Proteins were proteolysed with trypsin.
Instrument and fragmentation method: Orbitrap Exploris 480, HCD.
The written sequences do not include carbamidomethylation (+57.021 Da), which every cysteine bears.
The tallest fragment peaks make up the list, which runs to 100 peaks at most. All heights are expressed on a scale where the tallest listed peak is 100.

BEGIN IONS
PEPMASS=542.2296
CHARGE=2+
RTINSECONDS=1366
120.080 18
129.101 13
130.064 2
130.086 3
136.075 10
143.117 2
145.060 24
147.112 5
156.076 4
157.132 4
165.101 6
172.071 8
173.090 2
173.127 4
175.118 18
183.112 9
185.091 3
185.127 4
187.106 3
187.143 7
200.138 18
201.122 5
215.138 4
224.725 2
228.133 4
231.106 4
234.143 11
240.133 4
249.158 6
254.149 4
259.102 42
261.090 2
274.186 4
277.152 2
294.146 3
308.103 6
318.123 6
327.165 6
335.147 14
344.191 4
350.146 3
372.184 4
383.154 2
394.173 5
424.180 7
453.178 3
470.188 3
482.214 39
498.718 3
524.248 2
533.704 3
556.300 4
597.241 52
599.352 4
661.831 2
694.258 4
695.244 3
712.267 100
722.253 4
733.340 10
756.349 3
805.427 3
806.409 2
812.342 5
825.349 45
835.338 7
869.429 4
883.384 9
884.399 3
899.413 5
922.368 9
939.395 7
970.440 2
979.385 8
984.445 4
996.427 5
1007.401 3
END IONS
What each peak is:
  175.118 y1
  335.147 y2
  482.214 y3
  597.241 y4
  712.267 y5
  825.349 y6
  939.395 y7
  145.060 b2
  259.102 b3
  372.184 b4
  318.123 y2-NH3
  694.258 y5-H2O
  695.244 y5-NH3
  922.368 y7-NH3
  979.385 y8-NH3
  470.188 b5-NH3
  231.106 a3
  344.191 a4
  172.071 int. GN
  200.138 int. NL-CO
  228.133 int. NL
  308.103 int. FC
  120.080 F immonium
Assignment: SGNLDDFCR
Posterior probability: 50%
Next best: SGNIDDFCR 50%
The sequence fits with Ile and with Leu.